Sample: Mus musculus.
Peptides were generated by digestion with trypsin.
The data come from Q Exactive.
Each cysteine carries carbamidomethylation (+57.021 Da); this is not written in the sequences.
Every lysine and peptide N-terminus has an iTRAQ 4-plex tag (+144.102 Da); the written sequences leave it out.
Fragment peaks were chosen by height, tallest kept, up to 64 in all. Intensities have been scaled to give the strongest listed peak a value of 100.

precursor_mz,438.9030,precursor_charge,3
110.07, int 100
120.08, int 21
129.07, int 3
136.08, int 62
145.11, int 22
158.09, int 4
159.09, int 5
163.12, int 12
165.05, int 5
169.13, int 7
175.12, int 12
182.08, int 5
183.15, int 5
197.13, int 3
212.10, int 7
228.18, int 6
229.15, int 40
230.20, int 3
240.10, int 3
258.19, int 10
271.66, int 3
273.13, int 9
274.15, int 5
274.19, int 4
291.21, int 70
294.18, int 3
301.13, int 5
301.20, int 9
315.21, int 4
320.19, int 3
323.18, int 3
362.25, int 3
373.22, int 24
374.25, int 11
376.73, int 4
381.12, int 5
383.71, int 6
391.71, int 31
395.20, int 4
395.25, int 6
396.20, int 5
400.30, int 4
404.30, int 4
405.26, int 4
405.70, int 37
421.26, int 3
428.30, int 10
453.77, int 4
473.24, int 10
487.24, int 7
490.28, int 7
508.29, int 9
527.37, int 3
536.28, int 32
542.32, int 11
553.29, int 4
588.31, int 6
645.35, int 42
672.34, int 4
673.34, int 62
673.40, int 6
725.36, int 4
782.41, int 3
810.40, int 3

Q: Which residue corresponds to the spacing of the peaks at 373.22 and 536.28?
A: Spacing 163.06 -> tyrosine (Y), residue mass 163.06.

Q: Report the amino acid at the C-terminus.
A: Leucine or isoleucine, written L/I.

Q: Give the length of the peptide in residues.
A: It contains 9 residues.

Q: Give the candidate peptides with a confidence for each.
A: {"LDYHHYLPL": "99%"}

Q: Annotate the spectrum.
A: immonium H = 110.07; immonium Y = 136.08; whole tag = 145.11; y(2) = 229.15; a(1) = 230.20; b(1) = 258.19; int(YH-CO) = 273.13; int(YH) = 301.13; b(2) = 373.22; b(5)^2 = 405.70; b(6)^2 = 487.24; a(3) = 508.29; b(3) = 536.28; a(4) = 645.35; b(4) = 673.34; a(5) = 782.41; b(5) = 810.40

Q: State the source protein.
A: Parkin coregulated gene protein homolog (Pacrg, Q9DAK2), residues 87 to 95.

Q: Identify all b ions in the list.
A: b1, b2, b3, b4, b5 and b6.

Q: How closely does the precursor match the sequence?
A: Theoretical m/z 438.9036; mass error -1.4 ppm.